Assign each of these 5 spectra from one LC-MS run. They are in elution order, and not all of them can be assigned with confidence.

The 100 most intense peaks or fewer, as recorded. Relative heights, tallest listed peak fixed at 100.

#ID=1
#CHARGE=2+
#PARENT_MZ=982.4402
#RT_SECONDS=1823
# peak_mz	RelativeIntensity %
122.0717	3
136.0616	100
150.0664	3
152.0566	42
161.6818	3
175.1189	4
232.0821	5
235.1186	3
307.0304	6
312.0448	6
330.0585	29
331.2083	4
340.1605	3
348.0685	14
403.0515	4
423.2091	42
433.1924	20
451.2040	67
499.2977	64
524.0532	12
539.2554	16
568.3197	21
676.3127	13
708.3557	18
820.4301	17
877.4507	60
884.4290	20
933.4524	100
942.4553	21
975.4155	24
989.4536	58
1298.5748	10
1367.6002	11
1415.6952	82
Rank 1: GAGAGHPGAGGAQPPDS[+79.9663]PAGVR (confidence 90%)
Monoisotopic mass: 1962.8698 Da; Mass error: -2.0 ppm; Order taken from the database: G1-H6, P7-A9, G10-Q13, P14-D16, P18-A19, G20-V21
Explained peaks: 175.1189 y1, 235.1186 HP internal, 331.2083 y3, 340.1605 PGAGG internal, 423.2091 a6, 433.1924 b6-H2O, 451.2040 b6, 499.2977 y5, 568.3197 y6-H3PO4, 676.3127 b9, 708.3557 y16-H3PO4++, 877.4507 y9-H3PO4, 933.4524 precursor-H3PO4++, 989.4536 b13, 1298.5748 b16, 1367.6002 b17-H3PO4, 1415.6952 y16-H3PO4

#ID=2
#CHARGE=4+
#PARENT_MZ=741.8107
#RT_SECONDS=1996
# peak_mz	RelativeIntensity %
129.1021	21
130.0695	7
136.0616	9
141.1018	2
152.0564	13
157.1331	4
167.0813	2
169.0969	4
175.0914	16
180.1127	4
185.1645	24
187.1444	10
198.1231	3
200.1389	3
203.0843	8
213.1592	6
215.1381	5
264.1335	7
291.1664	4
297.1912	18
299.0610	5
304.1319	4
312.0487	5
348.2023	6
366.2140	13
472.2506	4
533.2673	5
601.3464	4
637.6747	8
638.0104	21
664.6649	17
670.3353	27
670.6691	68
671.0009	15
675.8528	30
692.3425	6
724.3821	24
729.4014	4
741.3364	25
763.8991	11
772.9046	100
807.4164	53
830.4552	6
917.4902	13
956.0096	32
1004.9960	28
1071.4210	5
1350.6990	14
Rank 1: MAES[+79.9663]PC[+57.0215]S[+79.9663]PSGQQPPSPPSPDELPANVK (confidence 40%); else MATLTSGGEKPNKDLES[+79.9663]C[+57.0215]SDDDNQGSK (confidence 15%); else MAES[+79.9663]PC[+57.0215]SPS[+79.9663]GQQPPSPPSPDELPANVK (confidence 10%)
Explained peaks (top candidate): 129.1021 y1-H2O, 175.0914 a2, 203.0843 b2, 304.1319 a3, 675.8528 y13++, 724.3821 y14++, 763.8991 y15-H2O++, 772.9046 y15++, 1350.6990 y13

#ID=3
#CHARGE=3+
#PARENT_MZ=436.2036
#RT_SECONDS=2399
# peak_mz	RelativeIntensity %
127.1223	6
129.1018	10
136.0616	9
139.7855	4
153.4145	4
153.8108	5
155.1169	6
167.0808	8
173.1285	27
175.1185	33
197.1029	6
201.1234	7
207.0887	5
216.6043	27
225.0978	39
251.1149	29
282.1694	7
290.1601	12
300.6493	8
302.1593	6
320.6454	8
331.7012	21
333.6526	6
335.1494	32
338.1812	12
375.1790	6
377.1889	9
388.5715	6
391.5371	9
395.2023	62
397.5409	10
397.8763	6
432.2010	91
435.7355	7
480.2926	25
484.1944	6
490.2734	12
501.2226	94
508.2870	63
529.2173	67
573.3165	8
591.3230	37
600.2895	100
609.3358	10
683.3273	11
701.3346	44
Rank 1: HSLGLTVS[+79.9663]PC[+57.0215]R (confidence 99%)
Monoisotopic mass: 1305.5901 Da; Mass error: -0.8 ppm; Order taken from the database: H1-S2, V7-S8
Explained peaks: 173.1285 SL-CO internal, 175.1185 y1, 197.1029 a2, 201.1234 SL internal, 207.0887 b2-H2O, 216.6043 y3++, 225.0978 b2, 251.1149 y4-H3PO4++, 300.6493 y5-H3PO4++, 335.1494 y2, 338.1812 b3, 377.1889 b4-H2O, 395.2023 b4, 432.2010 y3, 480.2926 a5, 490.2734 b5-H2O, 501.2226 y4-H3PO4, 508.2870 b5, 591.3230 b6-H2O, 600.2895 y5-H3PO4, 609.3358 b6, 701.3346 y6-H3PO4

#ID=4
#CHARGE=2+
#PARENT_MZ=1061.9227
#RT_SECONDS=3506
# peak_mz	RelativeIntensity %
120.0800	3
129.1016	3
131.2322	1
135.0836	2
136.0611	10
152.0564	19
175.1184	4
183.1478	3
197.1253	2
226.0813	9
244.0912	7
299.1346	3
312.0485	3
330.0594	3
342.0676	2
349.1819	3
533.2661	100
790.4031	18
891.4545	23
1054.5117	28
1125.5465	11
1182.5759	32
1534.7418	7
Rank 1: SSS[+79.9663]MSS[+79.9663]LTGAYTSGIPSSSR (confidence 20%); else SS[+79.9663]SMSS[+79.9663]LTGAYTSGIPSSSR (confidence 15%); else SSS[+79.9663]MS[+79.9663]SLTGAYTSGIPSSSR (confidence 15%); else SS[+79.9663]SMS[+79.9663]SLTGAYTSGIPSSSR (confidence 10%)
The site of the modification is ambiguous.
Explained peaks (top candidate): 175.1184 y1, 244.0912 b3-H3PO4, 342.0676 b3, 349.1819 y3, 533.2661 y5, 790.4031 y8, 891.4545 y9, 1054.5117 y10, 1125.5465 y11, 1182.5759 y12

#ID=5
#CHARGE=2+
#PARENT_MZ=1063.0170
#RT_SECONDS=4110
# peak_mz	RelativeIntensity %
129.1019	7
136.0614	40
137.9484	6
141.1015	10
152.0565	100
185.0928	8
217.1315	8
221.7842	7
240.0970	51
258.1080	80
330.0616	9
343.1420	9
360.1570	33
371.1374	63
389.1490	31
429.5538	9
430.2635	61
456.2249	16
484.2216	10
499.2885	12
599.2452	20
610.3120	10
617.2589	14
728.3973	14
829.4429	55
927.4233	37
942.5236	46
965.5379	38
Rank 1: EQMIDLQNLLTTQS[+79.9663]PSVK (confidence 90%)
Monoisotopic mass: 2124.0174 Da; Mass error: +1.0 ppm; Order taken from the database: E1-Q2, I4-D5, L6-L10, T11-S14, P15-K18
Explained peaks: 129.1019 y1-H2O, 185.0928 PS internal, 240.0970 b2-H2O, 258.1080 b2, 360.1570 MID internal, 371.1374 b3-H2O, 389.1490 b3, 430.2635 y4, 484.2216 b4-H2O, 499.2885 y5-H3PO4, 599.2452 b5-H2O, 617.2589 b5, 728.3973 y7-H3PO4, 829.4429 y8-H3PO4, 927.4233 y8, 942.5236 y9-H3PO4

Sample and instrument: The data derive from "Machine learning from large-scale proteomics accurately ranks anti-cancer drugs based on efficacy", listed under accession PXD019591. The sample comes from Homo sapiens. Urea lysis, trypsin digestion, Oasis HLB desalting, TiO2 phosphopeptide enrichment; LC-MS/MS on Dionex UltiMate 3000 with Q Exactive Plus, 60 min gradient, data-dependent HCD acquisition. The sample: material: cancer cell line. Protease for the digest: trypsin. The peptides were measured on Q Exactive Plus.